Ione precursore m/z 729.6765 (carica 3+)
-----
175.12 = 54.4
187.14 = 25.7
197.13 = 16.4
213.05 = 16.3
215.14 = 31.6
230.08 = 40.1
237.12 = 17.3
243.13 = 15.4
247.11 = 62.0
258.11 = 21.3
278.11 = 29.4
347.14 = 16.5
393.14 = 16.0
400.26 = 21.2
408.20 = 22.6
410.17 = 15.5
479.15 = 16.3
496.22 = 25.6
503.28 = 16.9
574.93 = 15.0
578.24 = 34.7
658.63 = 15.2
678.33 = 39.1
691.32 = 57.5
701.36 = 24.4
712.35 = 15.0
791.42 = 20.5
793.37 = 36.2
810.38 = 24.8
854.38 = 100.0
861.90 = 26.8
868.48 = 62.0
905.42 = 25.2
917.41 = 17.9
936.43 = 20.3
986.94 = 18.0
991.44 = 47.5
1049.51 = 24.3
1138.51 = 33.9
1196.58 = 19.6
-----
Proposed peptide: LTYSHGNYLFHYIC(cam)QDR
How sure: 0.99
Modified residues: carbamidomethylation on C14
Elemental formula: C99H139N27O28S
Theoretical neutral mass: 2186.0004 Da
Error: +3.3 ppm
Matched intensity: 54%
Cleavages seen: 11 of 16
Protein match: Vesicle-associated membrane protein 7 (VAMP7, P51809)
Order not fixed by the main ion series: L1-T2, G6-Y8, C14-D16
Peak annotations: 175.12 -> y1, 578.24 -> y4, 691.32 -> y5, 854.38 -> y6, 991.44 -> y7, 496.22 -> y7²⁺, 1138.51 -> y8, 793.37 -> y12²⁺, 861.90 -> y13²⁺, 905.42 -> y14²⁺, 986.94 -> y15²⁺, 215.14 -> b2, 936.43 -> b8, 1049.51 -> b9, 1196.58 -> b10, 197.13 -> b2-H2O, 187.14 -> a2, 278.11 -> internal NY
Probable co-eluting peptide: LFM(ox)AQALQEYNN (2+), giving 247.11 -> y2, 408.20 -> b3, 410.17 -> y3, 678.33 -> b6, 791.42 -> b7

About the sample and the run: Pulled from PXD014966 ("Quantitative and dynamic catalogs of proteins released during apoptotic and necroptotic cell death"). Derived from Homo sapiens. Sample details: time: 3 h; method: label-free. Cleaved with trypsin. The peptide ions were fragmented by HCD.